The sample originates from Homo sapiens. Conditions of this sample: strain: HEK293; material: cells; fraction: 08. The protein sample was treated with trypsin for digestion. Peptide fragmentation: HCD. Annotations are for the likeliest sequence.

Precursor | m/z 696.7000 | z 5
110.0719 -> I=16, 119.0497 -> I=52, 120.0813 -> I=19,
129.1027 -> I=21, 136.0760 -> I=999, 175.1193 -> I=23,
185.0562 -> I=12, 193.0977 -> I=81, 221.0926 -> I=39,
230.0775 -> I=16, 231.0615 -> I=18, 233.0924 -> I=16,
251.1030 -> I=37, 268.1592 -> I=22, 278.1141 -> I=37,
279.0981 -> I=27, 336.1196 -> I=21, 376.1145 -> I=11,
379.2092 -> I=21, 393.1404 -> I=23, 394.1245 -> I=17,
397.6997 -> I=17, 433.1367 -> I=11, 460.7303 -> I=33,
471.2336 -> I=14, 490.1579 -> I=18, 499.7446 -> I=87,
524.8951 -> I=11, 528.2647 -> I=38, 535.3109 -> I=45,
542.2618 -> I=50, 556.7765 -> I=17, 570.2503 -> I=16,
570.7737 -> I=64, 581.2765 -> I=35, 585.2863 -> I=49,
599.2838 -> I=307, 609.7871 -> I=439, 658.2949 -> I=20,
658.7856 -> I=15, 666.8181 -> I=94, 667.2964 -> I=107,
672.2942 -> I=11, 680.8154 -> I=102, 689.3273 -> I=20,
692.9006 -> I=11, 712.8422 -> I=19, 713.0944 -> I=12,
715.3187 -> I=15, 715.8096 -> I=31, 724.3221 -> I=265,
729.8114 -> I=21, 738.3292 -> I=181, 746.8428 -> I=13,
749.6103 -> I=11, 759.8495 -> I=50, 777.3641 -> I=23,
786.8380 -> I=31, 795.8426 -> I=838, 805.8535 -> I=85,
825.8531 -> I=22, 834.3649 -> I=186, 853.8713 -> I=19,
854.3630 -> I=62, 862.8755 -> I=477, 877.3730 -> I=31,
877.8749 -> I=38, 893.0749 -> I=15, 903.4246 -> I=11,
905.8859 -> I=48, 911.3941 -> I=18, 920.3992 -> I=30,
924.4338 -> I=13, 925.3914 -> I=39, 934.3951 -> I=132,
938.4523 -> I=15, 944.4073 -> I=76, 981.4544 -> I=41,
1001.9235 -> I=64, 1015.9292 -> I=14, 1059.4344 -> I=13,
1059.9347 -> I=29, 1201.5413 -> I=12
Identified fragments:
y1: 175.1193
y3: 379.2092
y4: 535.3109
y4^2: 268.1592
y7^2: 397.6997
y8^2: 471.2336
y9^2: 499.7446
y10^2: 581.2765
y11^2: 609.7871
y12^2: 667.2964
y13^2: 724.3221
y14^2: 805.8535
y15^2: 834.3649
y16^2: 862.8755
y17^2: 944.4073
y18^2: 1001.9235
y19^2: 1059.4344
y7-17: 777.3641
y8-17: 924.4338
y9-17: 981.4544
y11-17: 1201.5413
y12-18^2: 658.2949
y12-17^2: 658.7856
y13-18^2: 715.3187
y13-17^2: 715.8096
y15-17^2: 825.8531
y16-18^2: 853.8713
y16-17^2: 854.3630
int(YG-28): 193.0977
int(YG): 221.0926
int(ND): 230.0775
int(DD): 231.0615
int(YD-28): 251.1030
int(YN): 278.1141
int(YD): 279.0981
int(GYD): 336.1196
int(YND): 393.1404
int(YDD): 394.1245
imm F: 120.0813
imm Y: 136.0760
y19^2 isotope: 1059.9347
Assignment: M(ox)RRGAYGGGYGGYDDYGGYNDGYGFGSDRFGR, probability 99%
Molecular formula: C151H203N45O50S
Calculated mass: 3478.4446 Da
From protein: Heterogeneous nuclear ribonucleoprotein H2 (HNRNPH2, P55795)
Protein positions: 231-262